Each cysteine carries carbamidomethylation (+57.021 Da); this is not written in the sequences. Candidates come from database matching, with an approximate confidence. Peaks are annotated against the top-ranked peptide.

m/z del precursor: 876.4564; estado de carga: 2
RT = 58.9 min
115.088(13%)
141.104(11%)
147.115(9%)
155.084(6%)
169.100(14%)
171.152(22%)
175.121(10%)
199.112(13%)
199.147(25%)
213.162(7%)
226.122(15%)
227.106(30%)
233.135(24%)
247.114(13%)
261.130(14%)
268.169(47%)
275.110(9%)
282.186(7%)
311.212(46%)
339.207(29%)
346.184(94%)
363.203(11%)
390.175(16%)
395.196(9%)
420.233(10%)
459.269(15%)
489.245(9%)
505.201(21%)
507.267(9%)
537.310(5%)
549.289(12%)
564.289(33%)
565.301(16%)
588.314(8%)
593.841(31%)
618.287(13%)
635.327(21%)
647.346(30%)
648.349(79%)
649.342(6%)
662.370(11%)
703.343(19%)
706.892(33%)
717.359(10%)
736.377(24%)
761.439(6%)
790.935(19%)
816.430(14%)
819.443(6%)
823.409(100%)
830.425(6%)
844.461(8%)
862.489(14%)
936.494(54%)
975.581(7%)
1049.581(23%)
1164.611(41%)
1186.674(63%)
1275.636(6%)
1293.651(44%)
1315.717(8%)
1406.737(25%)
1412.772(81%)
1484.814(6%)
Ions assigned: 147.115: y(1) | 171.152: a(2) | 199.147: b(2) | 233.135: M[Oxidation]I-CO internal | 247.114: VM[Oxidation] internal | 261.130: M[Oxidation]I internal | 282.186: b(3)-CH4SO | 346.184: b(3) | 390.175: M[Oxidation]IE internal | 420.233: y(3) | 459.269: b(4) | 489.245: VM[Oxidation]IE internal | 505.201: M[Oxidation]IED internal | 507.267: y(4) | 564.289: y(5) | 588.314: b(5) | 635.327: y(6) | 703.343: b(6) | 736.377: y(7) | 816.430: b(7) | 823.409: y(8) | 844.461: precursor-CH4SO++ | 936.494: y(9) | 1049.581: y(10) | 1164.611: y(11) | 1275.636: y(12)-H2O | 1293.651: y(12) | 1406.737: y(13)
Suggested sequence: VVM[Oxidation]IEDLISTAGSCLK (confidence 90%)
Modified residues: oxidation on M3; Elemental formula: C74H130N18O26S2; Precursor mass error: +7.8 ppm; Bonds covered: 13 of 15; Observed mass: 1750.898 Da

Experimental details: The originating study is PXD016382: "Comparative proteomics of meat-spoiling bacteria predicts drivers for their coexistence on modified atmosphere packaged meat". The sample: material: bacterial cells; medium: meat simulation medium; time: exponential growth phase. Digested with trypsin. Fragmentation: HCD; instrument: Q Exactive HF-X.